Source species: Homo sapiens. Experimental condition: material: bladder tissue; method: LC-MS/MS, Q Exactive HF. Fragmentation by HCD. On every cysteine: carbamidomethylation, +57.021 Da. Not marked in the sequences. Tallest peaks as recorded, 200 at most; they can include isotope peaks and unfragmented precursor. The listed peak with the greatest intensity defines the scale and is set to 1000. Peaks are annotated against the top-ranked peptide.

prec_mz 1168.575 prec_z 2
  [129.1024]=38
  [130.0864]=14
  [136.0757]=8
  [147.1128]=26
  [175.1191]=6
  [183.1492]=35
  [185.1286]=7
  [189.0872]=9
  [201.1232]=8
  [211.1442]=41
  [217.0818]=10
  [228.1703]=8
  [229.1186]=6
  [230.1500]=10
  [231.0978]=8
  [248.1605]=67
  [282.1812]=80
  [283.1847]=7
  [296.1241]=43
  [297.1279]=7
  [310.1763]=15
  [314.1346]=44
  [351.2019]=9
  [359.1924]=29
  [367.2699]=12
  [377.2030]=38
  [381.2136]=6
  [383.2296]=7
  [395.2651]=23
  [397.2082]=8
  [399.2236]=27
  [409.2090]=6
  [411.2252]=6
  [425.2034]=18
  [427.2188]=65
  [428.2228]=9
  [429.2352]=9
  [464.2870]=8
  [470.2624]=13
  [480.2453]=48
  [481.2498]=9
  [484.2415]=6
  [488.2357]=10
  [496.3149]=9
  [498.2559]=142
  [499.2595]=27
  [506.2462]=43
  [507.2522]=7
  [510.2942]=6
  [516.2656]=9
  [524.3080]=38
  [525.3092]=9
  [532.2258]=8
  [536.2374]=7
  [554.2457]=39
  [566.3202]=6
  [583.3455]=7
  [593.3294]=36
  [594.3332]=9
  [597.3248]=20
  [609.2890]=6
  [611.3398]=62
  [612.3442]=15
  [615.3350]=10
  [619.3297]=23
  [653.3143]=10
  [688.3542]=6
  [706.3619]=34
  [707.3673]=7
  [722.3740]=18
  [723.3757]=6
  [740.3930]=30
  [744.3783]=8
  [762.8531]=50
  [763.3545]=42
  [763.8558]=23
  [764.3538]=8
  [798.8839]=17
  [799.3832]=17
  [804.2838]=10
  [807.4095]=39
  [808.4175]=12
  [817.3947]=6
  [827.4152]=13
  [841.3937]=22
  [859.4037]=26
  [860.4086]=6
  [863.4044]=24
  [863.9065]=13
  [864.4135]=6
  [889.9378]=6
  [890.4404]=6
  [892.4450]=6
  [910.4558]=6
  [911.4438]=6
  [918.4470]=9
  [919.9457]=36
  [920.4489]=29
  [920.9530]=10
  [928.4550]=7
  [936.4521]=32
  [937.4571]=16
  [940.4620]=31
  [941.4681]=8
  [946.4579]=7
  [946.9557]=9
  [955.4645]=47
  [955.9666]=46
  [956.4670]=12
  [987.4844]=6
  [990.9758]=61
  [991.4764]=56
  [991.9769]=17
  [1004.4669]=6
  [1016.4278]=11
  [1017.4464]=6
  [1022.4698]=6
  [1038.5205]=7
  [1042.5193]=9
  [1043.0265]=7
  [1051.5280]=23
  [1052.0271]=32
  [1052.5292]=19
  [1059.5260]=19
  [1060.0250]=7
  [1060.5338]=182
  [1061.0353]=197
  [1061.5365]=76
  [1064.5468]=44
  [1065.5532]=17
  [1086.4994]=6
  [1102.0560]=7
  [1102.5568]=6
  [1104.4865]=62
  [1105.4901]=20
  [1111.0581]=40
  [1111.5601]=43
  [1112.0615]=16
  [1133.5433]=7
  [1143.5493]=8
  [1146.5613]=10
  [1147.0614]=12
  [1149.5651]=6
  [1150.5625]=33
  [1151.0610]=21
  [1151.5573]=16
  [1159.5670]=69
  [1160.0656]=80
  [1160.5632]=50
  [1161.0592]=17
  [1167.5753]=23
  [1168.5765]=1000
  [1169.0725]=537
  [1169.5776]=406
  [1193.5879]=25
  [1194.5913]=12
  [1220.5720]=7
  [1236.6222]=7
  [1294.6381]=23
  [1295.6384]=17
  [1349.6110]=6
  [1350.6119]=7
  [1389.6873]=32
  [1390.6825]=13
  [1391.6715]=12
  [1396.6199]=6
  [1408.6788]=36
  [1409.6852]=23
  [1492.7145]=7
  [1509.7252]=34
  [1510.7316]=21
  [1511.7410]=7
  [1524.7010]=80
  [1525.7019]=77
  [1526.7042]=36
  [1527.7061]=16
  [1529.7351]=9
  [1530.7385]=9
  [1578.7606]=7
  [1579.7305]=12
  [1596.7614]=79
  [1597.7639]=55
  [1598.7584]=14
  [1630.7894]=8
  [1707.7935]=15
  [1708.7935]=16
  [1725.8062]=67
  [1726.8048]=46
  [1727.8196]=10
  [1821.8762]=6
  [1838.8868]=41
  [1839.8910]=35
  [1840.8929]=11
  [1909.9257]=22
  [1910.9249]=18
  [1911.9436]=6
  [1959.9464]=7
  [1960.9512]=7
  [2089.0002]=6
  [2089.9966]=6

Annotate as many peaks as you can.
147.1128 -> y1 +K, 248.1605 -> y2 +T, 377.2030 -> y3 +E, 506.2462 -> y4 +E, 619.3297 -> y5 +L, 706.3619 -> y6 +S, 807.4095 -> y7 +T, 936.4521 -> y8 +E, 1064.5468 -> y9 +K, 1193.5879 -> y10 +E, 1294.6381 -> y11 +T, 1408.6788 -> y12 +N, 1509.7252 -> y13 +T, 1596.7614 -> y14 +S, 798.8839 -> y14²⁺, 1725.8062 -> y15 +E, 863.4044 -> y15²⁺, 1838.8868 -> y16 +L, 919.9457 -> y16²⁺, 1909.9257 -> y17 +A, 955.4645 -> y17²⁺, 1060.5338 -> y19²⁺ +PL, 1111.0581 -> y20²⁺ +T, 217.0818 -> b2 +DT, 314.1346 -> b3 +P, 427.2188 -> b4 +L, 498.2559 -> b5 +A, 611.3398 -> b6 +L, 827.4152 -> b8 +ES, 928.4550 -> b9 +T, 1143.5493 -> b11 +NT, 1529.7351 -> b14 +EKE, 1630.7894 -> b15 +T, 859.4037 -> b16²⁺ +S, 1959.9464 -> b18 +LE, 2089.0002 -> b19 +E, 129.1024 -> y1-H2O, 130.0864 -> y1-NH3, 230.1500 -> y2-H2O, 359.1924 -> y3-H2O, 488.2357 -> y4-H2O, 688.3542 -> y6-H2O, 918.4470 -> y8-H2O, 1492.7145 -> y13-NH3, 1578.7606 -> y14-H2O, 1579.7305 -> y14-NH3, 1707.7935 -> y15-H2O, 1821.8762 -> y16-NH3, 946.4579 -> y17-H2O²⁺, 946.9557 -> y17-NH3²⁺, 1051.5280 -> y19-H2O²⁺, 1102.0560 -> y20-H2O²⁺, 296.1241 -> b3-H2O, 409.2090 -> b4-H2O, 480.2453 -> b5-H2O, 593.3294 -> b6-H2O, 722.3740 -> b7-H2O, 910.4558 -> b9-H2O, 189.0872 -> a2, 399.2236 -> a4, 470.2624 -> a5, 583.3455 -> a6, 1159.5670 -> prec-H2O²⁺, 1168.5765 -> prec²⁺, 183.1492 -> int(PL-CO), 185.1286 -> int(LA), 201.1232 -> int(SL), 211.1442 -> int(PL), 231.0978 -> int(TE), 282.1812 -> int(PLA), 383.2296 -> int(TPLA), 395.2651 -> int(PLAL), 524.3080 -> int(PLALE), 283.1847 -> int(PLA) iso1, 297.1279 -> b3-H2O iso1, 428.2228 -> b4 iso1, 481.2498 -> b5-H2O iso1, 499.2595 -> b5 iso1, 507.2522 -> y4 iso1, 525.3092 -> int(PLALE) iso1, 594.3332 -> b6-H2O iso1, 612.3442 -> b6 iso1, 707.3673 -> y6 iso1, 723.3757 -> b7-H2O iso1, 799.3832 -> y14²⁺ iso1, 808.4175 -> y7 iso1, 863.9065 -> y15²⁺ iso1, 864.4135 -> y15²⁺ iso2, 920.4489 -> y16²⁺ iso1, 920.9530 -> y16²⁺ iso2, 937.4571 -> y8 iso1, 955.9666 -> y17²⁺ iso1, 956.4670 -> y17²⁺ iso2, 1052.0271 -> y19-H2O²⁺ iso1, 1052.5292 -> y19-H2O²⁺ iso2, 1061.0353 -> y19²⁺ iso1, 1061.5365 -> y19²⁺ iso2, 1065.5532 -> y9 iso1, 1102.5568 -> y20-H2O²⁺ iso1, 1111.5601 -> y20²⁺ iso1, 1112.0615 -> y20²⁺ iso2, 1160.0656 -> prec-H2O²⁺ iso1, 1160.5632 -> prec-H2O²⁺ iso2, 1161.0592 -> prec-H2O²⁺ iso3, 1169.0725 -> prec²⁺ iso1, 1169.5776 -> prec²⁺ iso2, 1194.5913 -> y10 iso1, 1295.6384 -> y11 iso1, 1409.6852 -> y12 iso1, 1510.7316 -> y13 iso1, 1511.7410 -> y13 iso2, 1530.7385 -> b14 iso1, 1597.7639 -> y14 iso1, 1598.7584 -> y14 iso2, 1708.7935 -> y15-H2O iso1, 1726.8048 -> y15 iso1, 1727.8196 -> y15 iso2, 1839.8910 -> y16 iso1, 1840.8929 -> y16 iso2, 1910.9249 -> y17 iso1, 1911.9436 -> y17 iso2, 1960.9512 -> b18 iso1, 2089.9966 -> b19 iso1

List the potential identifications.
DTPLALESTNTEKETSLEETK [very high, 99%]